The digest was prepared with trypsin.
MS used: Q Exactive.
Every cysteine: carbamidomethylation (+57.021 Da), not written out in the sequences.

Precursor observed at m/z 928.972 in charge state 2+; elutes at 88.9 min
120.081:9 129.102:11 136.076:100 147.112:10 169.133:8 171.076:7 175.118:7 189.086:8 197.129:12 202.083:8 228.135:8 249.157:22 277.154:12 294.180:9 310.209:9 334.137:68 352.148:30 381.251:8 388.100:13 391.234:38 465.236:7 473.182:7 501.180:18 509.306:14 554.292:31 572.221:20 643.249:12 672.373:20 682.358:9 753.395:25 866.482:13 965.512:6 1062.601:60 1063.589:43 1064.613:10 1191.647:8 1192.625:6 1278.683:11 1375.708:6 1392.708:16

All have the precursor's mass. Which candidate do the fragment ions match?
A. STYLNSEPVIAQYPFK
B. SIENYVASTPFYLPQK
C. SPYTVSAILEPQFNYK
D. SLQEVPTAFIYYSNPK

Best fit: A
Matching the b and y ions to the spectrum gives 14 for A, 1 for B, 1 for C and 1 for D.

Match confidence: 0.99
Peak annotations: 120.081 (Imm-F), 129.102 (y1-H2O), 136.076 (Imm-Y), 147.112 (y1), 169.133 (internal PV-CO), 171.076 (b2-H2O), 189.086 (b2), 197.129 (internal PV), 202.083 (internal NS), 228.135 (internal LN), 277.154 (y2-NH3), 294.180 (y2), 334.137 (b3-H2O), 352.148 (b3), 381.251 (internal PVIA), 391.234 (y3), 465.236 (b4), 509.306 (internal PVIAQ), 554.292 (y4), 672.373 (internal PVIAQY), 682.358 (y5), 753.395 (y6), 866.482 (y7), 1062.601 (y9), 1191.647 (y10), 1278.683 (y11), 1375.708 (y12-NH3), 1392.708 (y12)